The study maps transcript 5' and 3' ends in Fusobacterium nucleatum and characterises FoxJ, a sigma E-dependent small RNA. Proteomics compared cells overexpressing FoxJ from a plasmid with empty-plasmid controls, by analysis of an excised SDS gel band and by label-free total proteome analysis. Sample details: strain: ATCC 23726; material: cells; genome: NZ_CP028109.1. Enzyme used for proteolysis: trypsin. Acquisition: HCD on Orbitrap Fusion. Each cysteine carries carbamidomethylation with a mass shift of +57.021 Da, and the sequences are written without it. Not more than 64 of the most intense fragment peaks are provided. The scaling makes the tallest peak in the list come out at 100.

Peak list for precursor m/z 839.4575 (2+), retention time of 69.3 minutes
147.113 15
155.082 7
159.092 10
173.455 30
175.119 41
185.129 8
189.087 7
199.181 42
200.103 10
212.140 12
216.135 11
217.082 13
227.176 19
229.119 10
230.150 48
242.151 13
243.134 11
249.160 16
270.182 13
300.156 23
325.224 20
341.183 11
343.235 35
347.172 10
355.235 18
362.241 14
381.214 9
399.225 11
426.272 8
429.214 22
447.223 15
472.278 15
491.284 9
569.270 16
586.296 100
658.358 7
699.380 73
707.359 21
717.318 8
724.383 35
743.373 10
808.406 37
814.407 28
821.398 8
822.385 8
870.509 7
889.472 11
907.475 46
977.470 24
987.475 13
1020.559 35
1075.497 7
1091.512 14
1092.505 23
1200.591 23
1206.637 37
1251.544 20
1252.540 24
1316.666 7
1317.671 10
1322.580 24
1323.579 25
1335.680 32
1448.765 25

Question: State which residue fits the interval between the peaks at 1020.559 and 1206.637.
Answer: The step is 186.078; tryptophan (W) has residue mass 186.079 and matches it.

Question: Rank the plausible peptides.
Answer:
- TKIEWLVTSEESKK, 99%

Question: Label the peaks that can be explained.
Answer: y1 (147.113), Imm-W (159.092), b2-H2O (212.140), b2 (230.150), b3-H2O (325.224), b3 (343.235), y3 (362.241), internal-IEW (429.214), b4 (472.278), y4 (491.284), b5 (658.358), y6 (707.359), y7 (808.406), b7 (870.509), y8-H2O (889.472), y8 (907.475), y9 (1020.559), y10 (1206.637), b11 (1316.666), y11-H2O (1317.671), y11 (1335.680), y12 (1448.765)
Probably mixed in: LIQACNYDIPNAER, 2+, precursor 838.91. Ions: y1 (175.119), b2 (227.176), b3 (355.235), b4 (426.272), y5 (586.296), y6 (699.380), y7 (814.407), y8 (977.470), y9 (1091.512), y10 (1251.544), y11 (1322.580)